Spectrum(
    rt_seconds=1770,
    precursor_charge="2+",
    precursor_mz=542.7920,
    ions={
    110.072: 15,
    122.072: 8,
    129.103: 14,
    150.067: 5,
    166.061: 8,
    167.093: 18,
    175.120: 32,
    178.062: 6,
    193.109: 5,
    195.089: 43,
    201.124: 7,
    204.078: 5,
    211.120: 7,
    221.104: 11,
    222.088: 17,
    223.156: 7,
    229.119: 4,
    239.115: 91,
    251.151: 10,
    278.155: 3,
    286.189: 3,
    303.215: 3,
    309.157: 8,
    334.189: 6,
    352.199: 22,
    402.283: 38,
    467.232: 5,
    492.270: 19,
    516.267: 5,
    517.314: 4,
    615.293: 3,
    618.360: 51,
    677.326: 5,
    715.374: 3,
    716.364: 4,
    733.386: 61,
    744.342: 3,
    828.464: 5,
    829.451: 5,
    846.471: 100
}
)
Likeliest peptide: THLDTDVKR (prob. 99%)
Mods: none
Chemical formula: C45H77N15O16
Share of listed intensity explained: 76%
Protein: Chaperone Ric-8A (RIC8A, Q9NPQ8)
Protein positions: 382-390
Taxon: Homo sapiens
Neutral mass: 1083.569 Da
Order not fixed by the main ion series: none
Ions assigned: y1 = 175.120, y2 = 303.215, y3 = 402.283, y4 = 517.314, y5 = 618.360, y6 = 733.386, y7 = 846.471, y8++ = 492.270, b2 = 239.115, b3 = 352.199, y2-NH3 = 286.189, y6-H2O = 715.374, y6-NH3 = 716.364, y7-H2O = 828.464, y7-NH3 = 829.451, b2-H2O = 221.104, b3-H2O = 334.189, a2 = 211.120, LD-CO internal = 201.124, HL-CO internal = 223.156, LD internal = 229.119, HL internal = 251.151, immonium H = 110.072

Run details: Species of origin: Homo sapiens. MS/MS fragmentation: HCD.